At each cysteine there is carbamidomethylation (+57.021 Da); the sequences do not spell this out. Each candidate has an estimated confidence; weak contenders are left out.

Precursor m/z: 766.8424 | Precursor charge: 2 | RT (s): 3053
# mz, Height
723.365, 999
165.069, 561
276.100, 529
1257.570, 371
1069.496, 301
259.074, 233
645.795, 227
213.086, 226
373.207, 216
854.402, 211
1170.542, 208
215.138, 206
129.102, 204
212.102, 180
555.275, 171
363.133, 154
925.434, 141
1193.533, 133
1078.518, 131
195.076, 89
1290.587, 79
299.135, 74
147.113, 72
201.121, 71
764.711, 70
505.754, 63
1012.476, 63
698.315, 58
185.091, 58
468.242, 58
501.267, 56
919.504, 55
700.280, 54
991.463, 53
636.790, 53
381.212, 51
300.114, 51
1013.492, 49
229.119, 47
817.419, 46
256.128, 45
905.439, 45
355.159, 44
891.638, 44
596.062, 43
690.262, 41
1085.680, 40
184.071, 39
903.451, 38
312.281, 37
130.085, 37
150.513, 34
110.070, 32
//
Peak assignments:
147.113: y1
381.212: y3
468.242: y4
555.275: y5
723.365: y7
854.402: y8
925.434: y9
1012.476: y10
1069.496: y11
1170.542: y12
1257.570: y13
276.100: b2
363.133: b3
129.102: y1-H2O
130.085: y1-NH3
212.102: b2-CH4SO
259.074: b2-NH3
299.135: b3-CH4SO
256.128: internal PAS
Candidate sequences:
1. M[Oxidation]QSTGSAMPASSSFK 0.99
Modified residues: oxidation on M1 | Elemental formula: C62H101N17O24S2 | Theoretical neutral mass: 1531.6647 Da | Precursor mass error: +3.6 ppm | Matched intensity: 57% | Bonds covered: 11 of 14 | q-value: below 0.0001 | Protein match: Centrosomal protein of 170 kDa (Cep170, Q6A065) | Position in protein: 1258-1272 | Neutral mass: 1531.670 Da | Order not fixed by the main ion series: M1-Q2, P9-A10, S13-F14

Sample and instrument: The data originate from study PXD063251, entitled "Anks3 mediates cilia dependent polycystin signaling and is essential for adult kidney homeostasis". The sample material stems from Mus musculus. Proteolysis was carried out with trypsin. The data come from Q Exactive Plus.